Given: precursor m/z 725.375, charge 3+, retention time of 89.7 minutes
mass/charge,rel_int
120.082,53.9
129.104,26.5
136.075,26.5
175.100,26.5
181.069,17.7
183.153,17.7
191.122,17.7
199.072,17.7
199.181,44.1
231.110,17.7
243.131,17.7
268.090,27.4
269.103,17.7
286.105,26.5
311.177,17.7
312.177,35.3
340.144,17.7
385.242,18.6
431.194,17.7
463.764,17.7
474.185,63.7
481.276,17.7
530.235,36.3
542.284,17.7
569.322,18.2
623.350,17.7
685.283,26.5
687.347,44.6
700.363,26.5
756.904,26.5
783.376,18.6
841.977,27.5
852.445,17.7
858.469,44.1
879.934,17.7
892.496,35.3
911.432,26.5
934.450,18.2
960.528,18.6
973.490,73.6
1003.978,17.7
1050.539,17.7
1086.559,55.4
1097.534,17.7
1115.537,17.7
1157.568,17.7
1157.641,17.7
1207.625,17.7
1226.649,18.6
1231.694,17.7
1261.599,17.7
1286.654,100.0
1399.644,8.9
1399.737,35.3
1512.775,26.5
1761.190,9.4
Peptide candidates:
  [Acetyl]-SSSSTAVLLEAIDFAAEKHR (confidence 99%)
Elemental formula: C94H152N26O33
Calculated monoisotopic mass: 2173.1015 Da
Explained intensity: 43%
Cleavages seen: 10 of 19
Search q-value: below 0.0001
Source protein: Guanosine-3',5'-bis(diphosphate) 3'-pyrophosphohydrolase MESH1 (hddc3, A0A8C1Y145)
Position in protein: 2-21
Taxon: Cyprinus carpio
Precursor neutral mass: 2173.103 Da
Order not shown by the fragments: S1-S4, A6-V7, E10-A11, F14-A16, E17-K18, H19-R20
Annotated peaks: y2 312.177 | y4 569.322 | y7 858.469 | y8 973.490 | y9 1086.559 | y11 1286.654 | y12 1399.737 | y12(2+) 700.363 | y13(2+) 756.904 | y15(2+) 841.977 | y16(2+) 892.496 | b2-H2O 199.072 | b3-H2O 286.105 | b5-H2O 474.185 | imm(F) 120.082

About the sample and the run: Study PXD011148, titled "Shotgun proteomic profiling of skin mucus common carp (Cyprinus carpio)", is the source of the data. Sample source (organism): Cyprinus carpio. The sample: material: skin mucus; treatment: non-exposed control; group: non-exposed control. Digestion was done with trypsin. Spectra from TripleTOF 5600.